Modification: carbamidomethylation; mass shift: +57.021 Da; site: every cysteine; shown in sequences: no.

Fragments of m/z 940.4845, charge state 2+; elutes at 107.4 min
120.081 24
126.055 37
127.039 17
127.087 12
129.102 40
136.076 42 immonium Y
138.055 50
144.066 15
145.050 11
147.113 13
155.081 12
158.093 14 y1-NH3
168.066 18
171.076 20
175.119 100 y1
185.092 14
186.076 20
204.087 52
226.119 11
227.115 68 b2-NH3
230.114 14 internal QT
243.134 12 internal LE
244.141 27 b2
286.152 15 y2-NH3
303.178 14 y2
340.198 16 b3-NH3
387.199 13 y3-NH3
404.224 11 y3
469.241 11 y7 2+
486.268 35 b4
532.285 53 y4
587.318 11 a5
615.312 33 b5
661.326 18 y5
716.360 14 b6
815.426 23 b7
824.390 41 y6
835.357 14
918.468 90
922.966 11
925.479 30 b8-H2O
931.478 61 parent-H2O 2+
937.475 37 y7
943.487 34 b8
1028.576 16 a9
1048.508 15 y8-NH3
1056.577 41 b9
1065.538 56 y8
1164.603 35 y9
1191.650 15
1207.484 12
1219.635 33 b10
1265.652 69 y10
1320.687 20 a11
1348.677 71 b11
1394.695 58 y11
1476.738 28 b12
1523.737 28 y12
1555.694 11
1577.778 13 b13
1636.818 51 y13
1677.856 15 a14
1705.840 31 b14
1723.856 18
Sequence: SRLEETVQLYEQTQR
Confidence: confident, 99%
Alternative assignments: none in contention
Mods: none
Molecular formula: C79H130N24O29
Bonds covered: 13 of 14
Protein: Paramyosin (100174848, B3VTP0)
Residues: 383-397
Observed mass: 1878.954 Da
Residues the ladder does not order: S1-R2

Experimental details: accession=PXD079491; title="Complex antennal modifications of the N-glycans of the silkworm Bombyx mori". Organism of origin: Bombyx mori. Proteins were proteolysed with trypsin. Instrument used: Q Exactive HF. Fragmentation used: HCD.